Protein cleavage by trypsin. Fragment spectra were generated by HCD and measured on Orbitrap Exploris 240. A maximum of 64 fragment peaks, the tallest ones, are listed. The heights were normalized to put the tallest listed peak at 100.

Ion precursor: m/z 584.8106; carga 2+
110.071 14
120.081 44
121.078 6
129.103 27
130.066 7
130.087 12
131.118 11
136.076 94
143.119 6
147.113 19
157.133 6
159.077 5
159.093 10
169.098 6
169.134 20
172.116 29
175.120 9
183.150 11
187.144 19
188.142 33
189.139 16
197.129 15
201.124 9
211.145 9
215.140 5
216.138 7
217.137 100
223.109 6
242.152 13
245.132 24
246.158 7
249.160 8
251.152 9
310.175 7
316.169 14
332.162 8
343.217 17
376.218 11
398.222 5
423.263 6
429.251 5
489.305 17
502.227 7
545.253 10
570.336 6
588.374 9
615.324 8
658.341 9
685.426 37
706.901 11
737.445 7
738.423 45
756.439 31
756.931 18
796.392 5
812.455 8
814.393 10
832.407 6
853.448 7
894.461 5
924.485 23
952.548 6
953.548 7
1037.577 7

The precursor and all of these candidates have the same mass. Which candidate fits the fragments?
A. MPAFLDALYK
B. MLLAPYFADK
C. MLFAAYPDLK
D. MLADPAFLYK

It is D, MLADPAFLYK.

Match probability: 0.99
Annotation: immonium F 120.081; y1-18 129.103; y1-17 130.087; immonium Y 136.076; y1 147.113; int(PA) 169.098; a2 217.137; b2 245.132; y2 310.175; b3 316.169; y3 423.263; int(PAFL) 429.251; y4 570.336; y6 738.423; y7 853.448; y8 924.485; y9 1037.577
Apparently also in the isolation window: IHFM[Oxidation]LSSYAPVISAAK, charge 3, m/z 584.31; its peaks: b2 251.152; y4 376.218; b3 398.222; y5 489.305; b4 545.253; y6 588.374; b5 658.341; y7 685.426; b7 832.407